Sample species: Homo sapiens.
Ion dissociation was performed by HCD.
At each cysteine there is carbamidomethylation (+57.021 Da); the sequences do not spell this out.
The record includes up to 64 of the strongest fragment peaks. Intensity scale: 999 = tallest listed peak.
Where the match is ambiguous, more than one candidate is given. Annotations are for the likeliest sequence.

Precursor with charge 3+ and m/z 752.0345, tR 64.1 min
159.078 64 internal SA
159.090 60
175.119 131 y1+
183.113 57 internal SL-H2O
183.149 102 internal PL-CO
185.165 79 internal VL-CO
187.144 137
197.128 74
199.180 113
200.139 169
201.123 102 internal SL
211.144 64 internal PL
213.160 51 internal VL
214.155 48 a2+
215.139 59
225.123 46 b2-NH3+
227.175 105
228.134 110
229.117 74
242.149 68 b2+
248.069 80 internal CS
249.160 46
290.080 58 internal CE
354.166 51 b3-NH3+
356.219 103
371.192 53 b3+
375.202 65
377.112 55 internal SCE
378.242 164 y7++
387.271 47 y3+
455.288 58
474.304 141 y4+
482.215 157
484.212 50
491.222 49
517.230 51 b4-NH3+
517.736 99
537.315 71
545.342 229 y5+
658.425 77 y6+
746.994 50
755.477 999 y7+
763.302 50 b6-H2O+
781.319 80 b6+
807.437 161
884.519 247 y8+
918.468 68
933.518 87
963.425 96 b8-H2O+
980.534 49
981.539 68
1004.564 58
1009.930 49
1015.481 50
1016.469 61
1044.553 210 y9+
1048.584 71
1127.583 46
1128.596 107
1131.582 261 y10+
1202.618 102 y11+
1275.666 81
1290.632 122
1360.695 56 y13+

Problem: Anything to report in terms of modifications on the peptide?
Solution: The answer is no.

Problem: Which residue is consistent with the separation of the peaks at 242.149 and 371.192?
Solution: The spacing comes out at 129.043. That corresponds to glutamate (E), residue mass 129.043.

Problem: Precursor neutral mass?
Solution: Computed: 2253.082 Da. Method: (m/z − 1.00728) × 3.

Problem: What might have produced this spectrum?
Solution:
1. QLEYCSLSAASCEPLASVLR [firm]

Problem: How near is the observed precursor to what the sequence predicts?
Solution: m/z calculated: 752.0329. Resulting error: +2.1 ppm.